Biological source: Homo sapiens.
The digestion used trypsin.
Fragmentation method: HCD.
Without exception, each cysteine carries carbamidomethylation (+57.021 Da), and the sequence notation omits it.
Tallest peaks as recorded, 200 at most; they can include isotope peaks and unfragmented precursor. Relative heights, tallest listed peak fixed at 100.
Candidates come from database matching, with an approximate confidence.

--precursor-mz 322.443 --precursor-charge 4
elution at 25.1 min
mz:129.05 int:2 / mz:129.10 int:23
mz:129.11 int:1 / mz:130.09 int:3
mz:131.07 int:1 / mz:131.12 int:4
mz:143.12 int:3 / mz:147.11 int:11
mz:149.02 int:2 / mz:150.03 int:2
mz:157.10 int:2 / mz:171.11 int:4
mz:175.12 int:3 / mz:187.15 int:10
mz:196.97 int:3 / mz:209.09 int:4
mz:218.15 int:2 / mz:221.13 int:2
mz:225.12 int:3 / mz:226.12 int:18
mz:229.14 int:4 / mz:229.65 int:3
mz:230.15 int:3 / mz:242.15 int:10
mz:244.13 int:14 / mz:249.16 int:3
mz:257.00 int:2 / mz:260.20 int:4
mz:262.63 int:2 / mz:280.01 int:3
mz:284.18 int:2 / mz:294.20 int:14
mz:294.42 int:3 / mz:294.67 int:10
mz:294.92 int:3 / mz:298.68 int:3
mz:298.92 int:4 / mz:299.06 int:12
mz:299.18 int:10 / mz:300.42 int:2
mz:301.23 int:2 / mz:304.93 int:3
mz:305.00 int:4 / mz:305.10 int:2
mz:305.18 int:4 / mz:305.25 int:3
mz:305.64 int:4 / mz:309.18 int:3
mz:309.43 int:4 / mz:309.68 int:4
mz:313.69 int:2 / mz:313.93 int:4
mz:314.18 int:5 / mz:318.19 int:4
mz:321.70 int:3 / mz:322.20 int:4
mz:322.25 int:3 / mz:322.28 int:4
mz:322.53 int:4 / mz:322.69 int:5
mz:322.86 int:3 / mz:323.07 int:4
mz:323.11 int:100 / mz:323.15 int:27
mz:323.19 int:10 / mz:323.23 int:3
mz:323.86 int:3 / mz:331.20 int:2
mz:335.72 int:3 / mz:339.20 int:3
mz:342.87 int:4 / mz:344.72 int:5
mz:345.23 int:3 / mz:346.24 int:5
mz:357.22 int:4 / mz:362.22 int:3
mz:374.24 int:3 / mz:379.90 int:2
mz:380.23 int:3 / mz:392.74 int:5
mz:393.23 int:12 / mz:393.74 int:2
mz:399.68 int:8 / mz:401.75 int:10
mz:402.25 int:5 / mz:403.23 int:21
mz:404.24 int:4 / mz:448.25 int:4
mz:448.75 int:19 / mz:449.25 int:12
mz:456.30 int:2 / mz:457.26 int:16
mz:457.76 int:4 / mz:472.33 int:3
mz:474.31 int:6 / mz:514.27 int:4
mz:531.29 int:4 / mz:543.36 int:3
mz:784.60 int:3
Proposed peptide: DKIQNTLQKAK (confidence 0.99)
PTMs: none; Intensity explained: 29%; Organism: Homo sapiens; Measured neutral mass: 1285.743 Da; Order taken from the database: D1-K2
Peak assignments:
- y1, 147.11
- y2, 218.15
- y3, 346.24
- y4, 474.31
- y5(2+), 294.20
- y6(2+), 344.72
- y6(3+), 230.15
- y7(2+), 401.75
- b2, 244.13
- b3, 357.22
- y1-18, 129.10
- y1-17, 130.09
- y4-18, 456.30
- y4-17(2+), 229.14
- y6-18(2+), 335.72
- y7-18(2+), 392.74
- y7-17(2+), 393.23
- y8-17(2+), 457.26
- b2-18, 226.12
- b3-18, 339.20
- precursor-17(4+), 318.19
- y6(2+) isotope, 345.23
- y7-17(2+) isotope, 393.74
- y7(2+) isotope, 402.25
- y8-17(2+) isotope, 457.76